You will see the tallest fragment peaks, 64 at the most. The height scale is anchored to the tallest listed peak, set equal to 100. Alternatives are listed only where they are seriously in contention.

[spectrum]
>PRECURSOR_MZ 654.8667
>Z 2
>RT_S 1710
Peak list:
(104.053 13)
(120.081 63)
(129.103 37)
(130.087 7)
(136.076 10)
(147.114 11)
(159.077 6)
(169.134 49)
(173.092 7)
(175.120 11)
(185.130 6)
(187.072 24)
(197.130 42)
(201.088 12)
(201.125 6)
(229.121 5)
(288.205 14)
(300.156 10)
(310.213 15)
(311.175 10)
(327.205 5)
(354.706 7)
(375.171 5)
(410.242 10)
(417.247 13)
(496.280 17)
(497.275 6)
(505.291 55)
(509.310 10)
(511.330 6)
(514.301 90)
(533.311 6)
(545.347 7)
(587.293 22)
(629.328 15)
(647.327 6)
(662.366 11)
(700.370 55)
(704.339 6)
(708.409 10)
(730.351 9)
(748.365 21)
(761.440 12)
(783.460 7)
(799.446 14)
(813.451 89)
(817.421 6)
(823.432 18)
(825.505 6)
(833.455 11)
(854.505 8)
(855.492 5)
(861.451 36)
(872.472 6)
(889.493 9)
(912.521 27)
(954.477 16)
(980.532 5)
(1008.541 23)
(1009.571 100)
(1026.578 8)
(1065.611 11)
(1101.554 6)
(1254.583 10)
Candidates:
* GEIPVLADPELR, probability 99%
Mods: none; Theoretical neutral mass: 1307.7085 Da; Precursor error: +7.9 ppm; Explained intensity: 54%; Cleavages seen: 10 of 11; Protein: Selenium-dependent molybdenum hydroxylase system protein, YqeB (DEACI_0991, A0A8S0W765); Protein positions: 337-348; Species: Acididesulfobacillus acetoxydans; Residues whose order the peaks leave open: G1-E2
Fragment matches:
175.120	y1
288.205	y2
417.247	y3
514.301	y4
629.328	y5
700.370	y6
813.451	y7
912.521	y8
1009.571	y9
505.291	y9^2
187.072	b2
300.156	b3
496.280	b5
497.275	y4-NH3
159.077	a2
169.134	int. PV-CO
185.130	int. LA
197.130	int. PV
310.213	int. IPV
Likely interfering peptide: FDRDLTLFMDYKAAQK (3+), giving y1 147.114, y5 545.347, y6 708.409, b6 748.365, y7 823.432, b7 861.451, y8 954.477, b10 1254.583

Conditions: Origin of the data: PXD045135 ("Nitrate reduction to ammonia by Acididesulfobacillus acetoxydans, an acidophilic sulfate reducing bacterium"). The sample was prepared from Acididesulfobacillus acetoxydans. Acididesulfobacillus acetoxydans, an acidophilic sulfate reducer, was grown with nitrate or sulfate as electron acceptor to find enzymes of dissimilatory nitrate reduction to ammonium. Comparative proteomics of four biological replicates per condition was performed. Experimental condition: strain: DSM 29876; material: cells; medium: anoxic basal medium with glycerol and yeast extract; time: mid-exponential phase; treatment: nitrate as electron acceptor (20 mM nitrate). Cleavage enzyme: trypsin. Acquired on Orbitrap Exploris 480 with HCD.